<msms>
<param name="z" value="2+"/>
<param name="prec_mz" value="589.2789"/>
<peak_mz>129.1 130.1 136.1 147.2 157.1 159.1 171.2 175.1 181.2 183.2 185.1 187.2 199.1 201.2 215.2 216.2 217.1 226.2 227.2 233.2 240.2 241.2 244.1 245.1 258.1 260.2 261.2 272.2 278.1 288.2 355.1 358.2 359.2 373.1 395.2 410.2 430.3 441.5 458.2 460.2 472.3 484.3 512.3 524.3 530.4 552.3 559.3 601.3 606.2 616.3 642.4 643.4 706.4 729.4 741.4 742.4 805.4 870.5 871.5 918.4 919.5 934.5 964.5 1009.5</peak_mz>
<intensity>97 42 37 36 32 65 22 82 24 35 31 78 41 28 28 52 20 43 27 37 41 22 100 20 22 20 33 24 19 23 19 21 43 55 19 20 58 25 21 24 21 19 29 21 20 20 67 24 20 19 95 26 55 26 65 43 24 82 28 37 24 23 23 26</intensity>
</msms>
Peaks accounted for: 175.1 is y1 +R; 288.2 is y2 +L; 359.2 is y3 +A; 430.3 is y4 +A; 559.3 is y5 +E; 706.4 is y6 +M[Oxidation]; 805.4 is y7 +V; 934.5 is y8 +E; 244.1 is b2 +NE; 373.1 is b3 +E; 157.1 is y1-18; 226.2 is b2-18; 355.1 is b3-18; 216.2 is a2
Possible identities:
#1 NEEVM[Oxidation]EAALR (secure)
Mods: oxidation on M5 | Formula: C47H80N14O19S | Mass error: -1.1 ppm | Intensity explained: 29% | Protein: Diacylglycerol kinase theta (Dgkq, Q6P5E8) | Organism: Mus musculus

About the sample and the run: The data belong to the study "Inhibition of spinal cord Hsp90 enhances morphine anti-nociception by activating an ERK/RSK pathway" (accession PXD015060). Origin (species): Mus musculus. Data acquired on Orbitrap Fusion Lumos. Low-resolution MS/MS; allow 0.5 m/z on fragment masses.